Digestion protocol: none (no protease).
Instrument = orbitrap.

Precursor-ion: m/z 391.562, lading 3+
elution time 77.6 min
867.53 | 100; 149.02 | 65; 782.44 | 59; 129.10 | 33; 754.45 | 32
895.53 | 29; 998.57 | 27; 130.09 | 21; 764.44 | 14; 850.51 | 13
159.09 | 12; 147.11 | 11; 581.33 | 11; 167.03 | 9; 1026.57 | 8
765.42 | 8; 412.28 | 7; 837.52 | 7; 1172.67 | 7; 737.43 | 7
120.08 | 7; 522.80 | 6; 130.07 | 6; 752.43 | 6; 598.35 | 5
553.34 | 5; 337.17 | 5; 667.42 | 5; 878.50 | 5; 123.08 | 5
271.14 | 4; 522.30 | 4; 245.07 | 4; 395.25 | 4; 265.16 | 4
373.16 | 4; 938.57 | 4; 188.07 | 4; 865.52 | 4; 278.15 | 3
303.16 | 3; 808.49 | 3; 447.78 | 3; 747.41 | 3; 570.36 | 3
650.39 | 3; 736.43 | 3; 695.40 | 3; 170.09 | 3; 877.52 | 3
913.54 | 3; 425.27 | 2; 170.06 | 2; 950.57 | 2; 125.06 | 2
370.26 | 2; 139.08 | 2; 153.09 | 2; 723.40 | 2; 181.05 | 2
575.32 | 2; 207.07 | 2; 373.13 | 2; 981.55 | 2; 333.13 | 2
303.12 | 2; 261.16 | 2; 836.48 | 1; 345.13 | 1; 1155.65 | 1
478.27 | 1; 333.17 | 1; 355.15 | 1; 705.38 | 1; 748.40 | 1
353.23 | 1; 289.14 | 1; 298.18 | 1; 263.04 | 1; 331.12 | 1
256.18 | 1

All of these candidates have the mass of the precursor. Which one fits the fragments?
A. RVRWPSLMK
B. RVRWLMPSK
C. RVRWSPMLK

Best fit: A
Ion matches (b and y): 9 for A, 6 for B and 7 for C.

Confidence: secure, 99%
Interpreted peaks: 120.08 is b2-17^2, 129.10 is y1-18, 130.09 is y1-17, 147.11 is y1, 159.09 is W immonium, 256.18 is b2, 278.15 is y2, 298.18 is int. PSL, 395.25 is b3-17, 412.28 is b3, 478.27 is y4, 575.32 is y5, 581.33 is b4-17, 754.45 is a6, 764.44 is b6-18, 765.42 is b6-17, 782.44 is b6, 867.53 is a7, 877.52 is b7-18, 878.50 is b7-17, 895.53 is b7, 998.57 is a8, 1026.57 is b8, 1172.67 is parent